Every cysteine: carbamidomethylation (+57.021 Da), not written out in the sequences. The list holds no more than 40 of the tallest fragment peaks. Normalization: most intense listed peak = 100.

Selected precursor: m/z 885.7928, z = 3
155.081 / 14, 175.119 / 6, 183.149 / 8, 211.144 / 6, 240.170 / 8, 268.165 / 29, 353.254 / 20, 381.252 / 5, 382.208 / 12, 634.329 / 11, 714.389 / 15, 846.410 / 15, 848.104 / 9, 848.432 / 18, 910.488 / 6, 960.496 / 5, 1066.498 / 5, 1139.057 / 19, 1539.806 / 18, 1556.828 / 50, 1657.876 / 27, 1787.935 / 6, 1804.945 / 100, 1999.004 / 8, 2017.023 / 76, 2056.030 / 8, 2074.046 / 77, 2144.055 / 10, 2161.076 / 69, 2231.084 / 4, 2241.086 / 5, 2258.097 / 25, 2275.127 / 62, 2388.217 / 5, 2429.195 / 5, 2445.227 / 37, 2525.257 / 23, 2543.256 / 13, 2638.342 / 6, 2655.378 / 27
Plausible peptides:
1. LPGINSGPDFTPSFANLGRPTLNNR, very strong
Calculated mass: 2654.3565 Da
Precursor error: +0.0 ppm
Explained intensity: 87%
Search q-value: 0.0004
Precursor neutral mass: 2654.357 Da
Order taken from the database: L1-P2, P12-R19, P20-N24
Labelled peaks: 1804.945 is y16 | 2074.046 is y19 | 2017.023 is y18 | 2161.076 is y20 | 2275.127 is y21 | 1556.828 is y14 | 2445.227 is y23 | 268.165 is b3 | 2655.378 is p | 1657.876 is y15 | 2258.097 is y21-NH3 | 2525.257 is y24-NH3 | 353.254 is a4 | 1539.806 is y14-NH3 | 714.389 is y6 | 155.081 is int PG | 382.208 is int PGIN | 2144.055 is y20-NH3 | 2056.030 is y19-H2O | 183.149 is a2 | 240.170 is a3 | 1999.004 is y18-H2O | 175.119 is y1 | 211.144 is b2 | 910.488 is y8-NH3 | 2388.217 is y22 | 381.252 is b4 | 960.496 is y17²⁺

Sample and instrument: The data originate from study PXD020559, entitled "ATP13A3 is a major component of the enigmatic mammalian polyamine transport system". In terms of species, the sample is from Cricetulus griseus. Digestion of the proteins employed trypsin. Acquisition instrument: Q Exactive HF. Multiply charged fragments may be listed at their singly charged m/z, since the data were charge-deconvoluted.